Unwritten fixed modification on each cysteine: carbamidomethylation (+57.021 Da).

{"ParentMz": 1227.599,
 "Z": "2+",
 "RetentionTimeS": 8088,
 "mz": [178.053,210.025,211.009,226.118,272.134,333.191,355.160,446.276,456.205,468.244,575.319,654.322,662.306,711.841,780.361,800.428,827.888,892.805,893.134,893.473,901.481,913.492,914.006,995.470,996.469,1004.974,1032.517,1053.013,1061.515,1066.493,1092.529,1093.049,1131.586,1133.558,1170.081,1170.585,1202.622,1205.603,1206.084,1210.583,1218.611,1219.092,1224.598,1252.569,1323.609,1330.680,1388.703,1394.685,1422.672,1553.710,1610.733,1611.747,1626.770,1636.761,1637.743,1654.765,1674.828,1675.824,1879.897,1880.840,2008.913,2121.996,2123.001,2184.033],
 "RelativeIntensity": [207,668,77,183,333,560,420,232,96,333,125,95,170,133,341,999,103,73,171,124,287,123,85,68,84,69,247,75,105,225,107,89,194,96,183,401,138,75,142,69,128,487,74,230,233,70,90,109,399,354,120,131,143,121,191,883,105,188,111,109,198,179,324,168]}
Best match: N[Deamidated]RPPGAADNTAWAVMTPQELWK
Conf.: 0.95
Formula: C109H164N30O33S
Matched intensity: 76%
Backbone bonds with an ion: 12 of 21
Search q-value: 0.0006
Measured neutral mass: 2453.183 Da
Order not fixed by the main ion series: P3-D8, N9-A11, P17-Q18, W21-K22
Explained peaks: 226.118: int. PQ | 272.134: b2+ | 333.191: y2+ | 355.160: int. PQE | 446.276: y3+ | 456.205: int. TPQE | 468.244: int. PQEL | 575.319: y4+ | 654.322: int. PQELW | 662.306: b13++ | 711.841: b14++ | 780.361: b8+ | 800.428: y6+ | 827.888: b16++ | 901.481: y7+ | 1004.974: b19++ | 1032.517: y8+ | 1061.515: b20++ | 1066.493: b11+ | 1131.586: y9+ | 1170.081: y21++ | 1170.585: y21++ isotope | 1202.622: y10+ | 1219.092: precursor-NH3++ | 1252.569: b12+ | 1323.609: b13+ | 1388.703: y11+ | 1394.685: a14+ | 1422.672: b14+ | 1553.710: b15+ | 1626.770: a16+ | 1636.761: b16-H2O+ | 1637.743: b16-NH3+ | 1654.765: b16+ | 1674.828: y14+ | 1675.824: y14+ isotope | 2008.913: b19+ | 2121.996: b20+ | 2123.001: b20+ isotope

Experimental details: The study covers Homo sapiens and Mus musculus. The proteins were cleaved with trypsin. For these measurements the instrument was Q Exactive.